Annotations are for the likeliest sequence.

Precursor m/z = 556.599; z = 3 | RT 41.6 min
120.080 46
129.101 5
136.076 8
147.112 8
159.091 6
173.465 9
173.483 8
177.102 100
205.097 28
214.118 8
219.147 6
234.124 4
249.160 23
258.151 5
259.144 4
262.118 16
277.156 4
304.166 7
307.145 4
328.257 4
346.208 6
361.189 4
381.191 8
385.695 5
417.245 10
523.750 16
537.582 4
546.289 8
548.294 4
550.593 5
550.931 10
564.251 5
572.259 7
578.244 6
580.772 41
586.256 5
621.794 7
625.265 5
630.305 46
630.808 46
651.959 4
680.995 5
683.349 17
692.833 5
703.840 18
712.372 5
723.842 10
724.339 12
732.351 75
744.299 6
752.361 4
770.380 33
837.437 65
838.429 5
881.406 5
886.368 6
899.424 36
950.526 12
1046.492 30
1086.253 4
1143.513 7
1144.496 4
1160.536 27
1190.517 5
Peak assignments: 147.112 y1+; 346.208 y3+; 417.245 y4+; 546.289 y5+; 683.349 y6+; 770.380 y7+; 385.695 y7++; 899.424 y8+; 1046.492 y9+; 523.750 y9++; 1160.536 y10+; 580.772 y10++; 630.305 y11++; 703.840 y12++; 732.351 y13++; 205.097 b2+; 262.118 b3+; 129.101 y1-H2O+; 881.406 y8-H2O+; 1143.513 y10-NH3+; 572.259 y10-NH3++; 621.794 y11-NH3++; 723.842 y13-NH3++; 177.102 a2+; 234.124 a3+; 550.593 prec-H2O+++; 214.118 internal-VN; 304.166 internal-GFV; 361.189 internal-FVN; 120.080 immonium F; 550.931 prec-H2O+++ M+1; 630.808 y11++ M+1; 724.339 y13-NH3++ M+1
Best match: GFGFVNFESHEAAQK
Conf.: 99%
Mods: none; Molecular formula: C76H106N20O23; Matched intensity: 74%; Cleavages seen: 12 of 14; From protein: Polyadenylate-binding protein (SJAG_01222, B6K033); Position in protein: 301-315; Neutral mass: 1666.775 Da

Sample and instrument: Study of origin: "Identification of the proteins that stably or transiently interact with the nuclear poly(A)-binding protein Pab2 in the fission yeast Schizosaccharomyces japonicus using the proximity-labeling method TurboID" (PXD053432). organism=Schizosaccharomyces japonicus. The sample: material: vegetative cells; genotype: Pab2-TurboID fusion; treatment: bait: Pab2-TurboID proximity labeling; extract: streptavidin enrichment of biotinylated proteins. Digestion was done with trypsin. Tandem mass spectra were obtained on Orbitrap Fusion by means of HCD fragmentation.